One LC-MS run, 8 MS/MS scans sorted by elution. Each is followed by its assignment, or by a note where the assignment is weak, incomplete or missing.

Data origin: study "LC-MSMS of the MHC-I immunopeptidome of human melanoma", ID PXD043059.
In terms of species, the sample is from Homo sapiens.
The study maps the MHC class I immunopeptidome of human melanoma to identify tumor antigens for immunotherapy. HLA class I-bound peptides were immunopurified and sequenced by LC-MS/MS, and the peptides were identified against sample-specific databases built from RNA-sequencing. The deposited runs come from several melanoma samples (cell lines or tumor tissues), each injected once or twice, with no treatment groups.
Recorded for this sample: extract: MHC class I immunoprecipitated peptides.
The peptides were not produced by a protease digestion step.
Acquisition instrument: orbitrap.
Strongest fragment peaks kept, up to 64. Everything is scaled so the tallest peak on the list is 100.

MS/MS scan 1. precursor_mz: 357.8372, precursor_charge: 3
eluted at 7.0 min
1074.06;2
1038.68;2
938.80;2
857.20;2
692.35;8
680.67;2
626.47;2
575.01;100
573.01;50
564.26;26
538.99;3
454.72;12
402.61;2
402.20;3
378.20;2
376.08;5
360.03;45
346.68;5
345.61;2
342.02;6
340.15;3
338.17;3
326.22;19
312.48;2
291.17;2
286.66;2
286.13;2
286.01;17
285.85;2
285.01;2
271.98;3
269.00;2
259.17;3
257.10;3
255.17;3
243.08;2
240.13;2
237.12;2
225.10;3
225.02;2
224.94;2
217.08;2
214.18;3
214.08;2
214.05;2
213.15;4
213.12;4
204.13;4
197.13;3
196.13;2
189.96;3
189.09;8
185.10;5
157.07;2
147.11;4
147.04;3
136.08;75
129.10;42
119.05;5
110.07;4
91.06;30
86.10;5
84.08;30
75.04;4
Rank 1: YSEKGESSGK
Match probability: 0.99
Molecular formula: C44H70N12O19; Mass error: +1.6 ppm; Matched intensity: 36%
Matched peaks: 147.11 y1, 204.13 y2, 291.17 y3, 378.20 y4, 564.26 y6, 692.35 y7, 346.68 y7²⁺, 454.72 y9²⁺, 129.10 y1-H2O, 338.17 y7-NH3²⁺, 402.20 y8-H2O²⁺, 84.08 Imm-K-NH3, 136.08 Imm-Y

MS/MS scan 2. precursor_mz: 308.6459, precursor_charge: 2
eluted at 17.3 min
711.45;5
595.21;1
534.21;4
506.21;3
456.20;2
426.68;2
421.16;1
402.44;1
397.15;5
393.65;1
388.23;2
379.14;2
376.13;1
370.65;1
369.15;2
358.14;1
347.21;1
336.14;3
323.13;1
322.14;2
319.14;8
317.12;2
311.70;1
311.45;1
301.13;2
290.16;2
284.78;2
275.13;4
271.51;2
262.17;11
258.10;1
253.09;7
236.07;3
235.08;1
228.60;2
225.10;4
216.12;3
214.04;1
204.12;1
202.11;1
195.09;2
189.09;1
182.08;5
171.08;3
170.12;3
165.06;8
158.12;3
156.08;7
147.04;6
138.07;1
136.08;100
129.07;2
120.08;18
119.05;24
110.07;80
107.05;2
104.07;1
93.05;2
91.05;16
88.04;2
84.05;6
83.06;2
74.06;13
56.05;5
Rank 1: no reliable match

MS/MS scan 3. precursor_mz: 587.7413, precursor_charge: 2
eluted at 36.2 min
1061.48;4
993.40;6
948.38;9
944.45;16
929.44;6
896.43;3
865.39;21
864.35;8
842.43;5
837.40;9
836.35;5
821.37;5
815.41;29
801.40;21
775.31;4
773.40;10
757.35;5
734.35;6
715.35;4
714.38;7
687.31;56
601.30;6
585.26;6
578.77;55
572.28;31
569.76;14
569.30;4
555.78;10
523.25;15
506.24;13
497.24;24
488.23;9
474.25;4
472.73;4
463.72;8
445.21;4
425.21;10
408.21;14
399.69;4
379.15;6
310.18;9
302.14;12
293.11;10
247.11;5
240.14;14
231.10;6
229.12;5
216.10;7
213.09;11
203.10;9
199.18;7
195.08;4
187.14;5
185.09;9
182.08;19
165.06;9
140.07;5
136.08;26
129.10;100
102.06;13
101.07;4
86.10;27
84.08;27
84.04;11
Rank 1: no reliable match
Seems to contain ions of: ETEKDFSRY [z=2] - 182.08 y1, 231.10 b2, 425.21 y3, 488.23 b4, 572.28 y4, 687.31 y5, 815.41 y6, 944.45 y7

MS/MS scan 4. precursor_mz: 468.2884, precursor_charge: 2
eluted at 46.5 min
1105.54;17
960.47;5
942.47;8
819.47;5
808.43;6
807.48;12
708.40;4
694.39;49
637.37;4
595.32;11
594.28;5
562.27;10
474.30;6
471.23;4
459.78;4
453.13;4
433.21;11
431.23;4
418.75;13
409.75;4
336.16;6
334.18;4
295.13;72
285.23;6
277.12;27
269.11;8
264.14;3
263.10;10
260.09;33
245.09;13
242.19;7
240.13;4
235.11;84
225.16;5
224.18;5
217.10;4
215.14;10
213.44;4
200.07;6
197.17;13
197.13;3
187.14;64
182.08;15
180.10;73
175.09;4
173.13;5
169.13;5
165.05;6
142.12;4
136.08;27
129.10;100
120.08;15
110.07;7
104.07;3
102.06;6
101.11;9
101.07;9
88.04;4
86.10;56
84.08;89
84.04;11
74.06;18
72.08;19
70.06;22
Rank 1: KLGYISRV
Match probability: 0.98
Molecular formula: C43H74N12O11; Mass error: +2.4 ppm; Matched intensity: 27%
Matched peaks: 637.37 y5, 694.39 y6, 807.48 y7, 242.19 b2, 409.75 b7²⁺, 224.18 b2-H2O, 225.16 b2-NH3, 101.11 a1, 459.78 precursor-NH3²⁺, 72.08 Imm-V, 84.08 Imm-K-NH3, 86.10 Imm-L/I, 136.08 Imm-Y

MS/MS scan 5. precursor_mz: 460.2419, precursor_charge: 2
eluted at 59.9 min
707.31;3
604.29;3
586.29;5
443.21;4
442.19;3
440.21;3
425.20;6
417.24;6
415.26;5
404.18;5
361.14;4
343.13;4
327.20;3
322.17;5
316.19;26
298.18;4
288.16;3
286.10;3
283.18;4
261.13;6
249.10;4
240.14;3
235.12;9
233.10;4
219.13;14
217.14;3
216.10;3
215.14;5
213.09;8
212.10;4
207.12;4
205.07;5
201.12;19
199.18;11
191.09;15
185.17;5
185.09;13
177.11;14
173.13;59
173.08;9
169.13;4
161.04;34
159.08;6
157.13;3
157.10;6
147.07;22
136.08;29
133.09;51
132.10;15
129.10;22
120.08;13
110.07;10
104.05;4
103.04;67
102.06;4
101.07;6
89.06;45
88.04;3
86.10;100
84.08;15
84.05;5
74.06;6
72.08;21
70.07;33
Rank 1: SLSSQTPSL
Match probability: 0.95
Molecular formula: C38H66N10O16; Mass error: +3.7 ppm; Matched intensity: 37%
Matched peaks: 132.10 y1, 219.13 y2, 316.19 y3, 417.24 y4, 201.12 b2, 288.16 b3, 604.29 b6, 298.18 y3-H2O, 586.29 b6-H2O, 173.13 a2, 404.18 int. SSQT, 70.07 Imm-P, 74.06 Imm-T, 84.05 Imm-Q-NH3, 86.10 Imm-L/I, 101.07 Imm-Q

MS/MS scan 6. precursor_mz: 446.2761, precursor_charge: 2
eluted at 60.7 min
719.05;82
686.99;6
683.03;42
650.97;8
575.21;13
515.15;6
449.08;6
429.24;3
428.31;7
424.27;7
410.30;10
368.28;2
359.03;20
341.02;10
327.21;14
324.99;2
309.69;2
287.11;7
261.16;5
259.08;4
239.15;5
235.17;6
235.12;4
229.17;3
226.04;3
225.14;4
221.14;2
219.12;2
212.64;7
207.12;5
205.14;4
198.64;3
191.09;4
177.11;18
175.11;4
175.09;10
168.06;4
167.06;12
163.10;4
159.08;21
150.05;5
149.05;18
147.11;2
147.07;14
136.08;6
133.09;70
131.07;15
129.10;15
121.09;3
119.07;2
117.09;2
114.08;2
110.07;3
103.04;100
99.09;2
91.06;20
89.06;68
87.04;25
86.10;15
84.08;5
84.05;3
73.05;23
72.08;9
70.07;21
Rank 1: unknown

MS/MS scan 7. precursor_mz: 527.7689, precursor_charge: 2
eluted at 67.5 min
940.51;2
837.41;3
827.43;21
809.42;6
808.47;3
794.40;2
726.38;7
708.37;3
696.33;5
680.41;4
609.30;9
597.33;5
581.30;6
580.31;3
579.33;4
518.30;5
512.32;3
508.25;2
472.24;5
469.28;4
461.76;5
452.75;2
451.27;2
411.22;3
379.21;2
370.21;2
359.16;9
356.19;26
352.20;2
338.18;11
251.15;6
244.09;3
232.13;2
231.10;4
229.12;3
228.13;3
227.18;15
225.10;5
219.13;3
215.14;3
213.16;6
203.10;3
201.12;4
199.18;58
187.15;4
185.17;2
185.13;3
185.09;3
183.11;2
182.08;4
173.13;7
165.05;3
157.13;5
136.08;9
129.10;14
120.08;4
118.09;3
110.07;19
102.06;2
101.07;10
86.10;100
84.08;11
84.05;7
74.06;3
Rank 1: unidentified

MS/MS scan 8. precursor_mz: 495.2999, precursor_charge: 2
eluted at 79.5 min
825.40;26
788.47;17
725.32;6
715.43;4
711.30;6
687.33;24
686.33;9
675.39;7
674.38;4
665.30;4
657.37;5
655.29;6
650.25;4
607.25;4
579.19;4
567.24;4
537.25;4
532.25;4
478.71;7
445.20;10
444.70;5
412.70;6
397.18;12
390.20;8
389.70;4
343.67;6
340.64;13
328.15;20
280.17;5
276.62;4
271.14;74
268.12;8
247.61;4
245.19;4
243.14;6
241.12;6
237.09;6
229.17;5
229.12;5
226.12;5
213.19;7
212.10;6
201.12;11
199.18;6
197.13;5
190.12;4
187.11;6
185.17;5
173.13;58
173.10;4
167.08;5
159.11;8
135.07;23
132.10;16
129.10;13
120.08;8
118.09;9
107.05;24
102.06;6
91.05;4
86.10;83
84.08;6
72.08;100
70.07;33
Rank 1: none found